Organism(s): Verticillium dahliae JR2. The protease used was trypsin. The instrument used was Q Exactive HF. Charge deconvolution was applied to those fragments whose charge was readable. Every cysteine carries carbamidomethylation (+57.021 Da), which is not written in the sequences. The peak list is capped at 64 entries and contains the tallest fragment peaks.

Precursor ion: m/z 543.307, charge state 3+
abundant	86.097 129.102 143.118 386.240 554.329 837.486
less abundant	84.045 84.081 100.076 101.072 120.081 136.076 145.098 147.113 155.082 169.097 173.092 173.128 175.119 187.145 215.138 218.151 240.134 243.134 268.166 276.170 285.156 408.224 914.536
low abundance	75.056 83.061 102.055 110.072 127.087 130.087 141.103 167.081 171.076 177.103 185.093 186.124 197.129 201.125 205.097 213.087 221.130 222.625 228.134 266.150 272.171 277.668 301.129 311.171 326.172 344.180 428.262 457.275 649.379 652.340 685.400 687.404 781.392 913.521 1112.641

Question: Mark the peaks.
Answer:
  84.045 imm E-H2O
  84.081 imm K-NH3
  86.097 imm L/I
  102.055 imm E
  120.081 imm F
  129.102 y1-H2O
  130.087 y1-NH3
  141.103 int. PA-CO
  145.098 y3++
  147.113 y1
  155.082 b2-H2O
  167.081 int. PS-H2O
  169.097 int. PA
  173.092 b2
  185.093 int. PS
  187.145 int. TL-CO
  197.129 int. VP
  201.125 y2-NH3
  215.138 int. TL
  218.151 y2
  240.134 int. APA
  243.134 int. LE
  266.150 int. PAP
  268.166 b3-H2O
  276.170 int. FK
  277.668 y6++
  311.171 int. APAA
  326.172 int. TLE-H2O
  344.180 int. TLE
  386.240 y4
  408.224 int. PAPAA
  457.275 y5
  554.329 y6
  837.486 y9
  1112.641 y11

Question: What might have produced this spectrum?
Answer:
- ATLETFKPSVPAPAAK (99%)

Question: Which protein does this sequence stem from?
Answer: Meiotic expression up-regulated protein 6 PH domain-containing protein (VDGE_06856, A0A444S836), residues 223 to 238; number of other genes with the same peptide: 1.

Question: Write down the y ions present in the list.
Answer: y1, y2, y3, y4, y5, y6, y9 and y11.

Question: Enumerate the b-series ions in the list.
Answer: b2.